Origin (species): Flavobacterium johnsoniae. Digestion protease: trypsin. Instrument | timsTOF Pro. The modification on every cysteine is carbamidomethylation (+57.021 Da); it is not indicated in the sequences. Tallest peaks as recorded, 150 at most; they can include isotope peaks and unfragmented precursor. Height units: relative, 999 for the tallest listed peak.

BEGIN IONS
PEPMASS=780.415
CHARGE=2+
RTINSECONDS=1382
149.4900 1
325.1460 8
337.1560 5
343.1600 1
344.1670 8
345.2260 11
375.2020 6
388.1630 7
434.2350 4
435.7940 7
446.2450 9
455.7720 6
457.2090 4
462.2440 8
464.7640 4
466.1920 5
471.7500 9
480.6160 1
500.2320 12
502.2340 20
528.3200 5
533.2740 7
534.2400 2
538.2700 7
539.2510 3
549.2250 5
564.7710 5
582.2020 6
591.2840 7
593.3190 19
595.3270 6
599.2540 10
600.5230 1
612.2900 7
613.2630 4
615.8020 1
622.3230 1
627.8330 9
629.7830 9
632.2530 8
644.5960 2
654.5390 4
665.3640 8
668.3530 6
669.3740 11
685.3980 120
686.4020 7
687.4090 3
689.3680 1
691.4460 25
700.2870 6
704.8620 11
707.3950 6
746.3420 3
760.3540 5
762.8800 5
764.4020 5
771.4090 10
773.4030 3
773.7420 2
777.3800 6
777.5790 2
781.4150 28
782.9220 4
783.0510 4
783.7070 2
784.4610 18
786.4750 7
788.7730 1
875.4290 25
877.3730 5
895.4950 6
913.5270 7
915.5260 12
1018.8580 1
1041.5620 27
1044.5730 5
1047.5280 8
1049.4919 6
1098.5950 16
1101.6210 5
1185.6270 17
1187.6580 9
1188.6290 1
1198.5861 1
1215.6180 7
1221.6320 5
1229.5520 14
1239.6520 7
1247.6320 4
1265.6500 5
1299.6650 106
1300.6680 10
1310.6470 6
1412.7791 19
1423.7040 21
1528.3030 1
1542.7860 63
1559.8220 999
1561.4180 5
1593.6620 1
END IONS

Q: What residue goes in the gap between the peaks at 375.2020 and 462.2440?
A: Gap of 87.0420 observed, consistent with residue mass 87.0320 for serine (S).

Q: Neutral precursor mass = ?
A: 1558.815 Da, the result of (m/z minus 1.00728) times 2.

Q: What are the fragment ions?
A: 345.2260 -> y3, 375.2020 -> b3, 462.2440 -> b4, 502.2340 -> b5-NH3, 593.3190 -> y11^2, 685.3980 -> y6, 686.4020 -> y6 M+1, 687.4090 -> y6 M+2, 771.4090 -> prec-H2O^2, 784.4610 -> y7, 875.4290 -> b8, 895.4950 -> y8-H2O, 913.5270 -> y8, 1041.5620 -> y9, 1098.5950 -> y10, 1185.6270 -> y11, 1198.5861 -> b11-NH3, 1215.6180 -> b11, 1299.6650 -> y12, 1300.6680 -> y12 M+1, 1412.7791 -> y13, 1559.8220 -> prec

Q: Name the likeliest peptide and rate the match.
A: FLNSGQEVPKDAVR
ID confidence: very strong

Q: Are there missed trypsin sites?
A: It contains 1, located after K10.

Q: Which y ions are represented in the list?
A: y3, y6, y7, y8, y9, y10, y11, y12 and y13.

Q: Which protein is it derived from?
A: Ca-activated chloride channel family protein (SAMN05444388_102617, A0A1M5JNH1), residues 277 to 290; the same sequence is also encoded elsewhere (other genes: 1).

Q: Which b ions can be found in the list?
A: b3, b4, b8 and b11.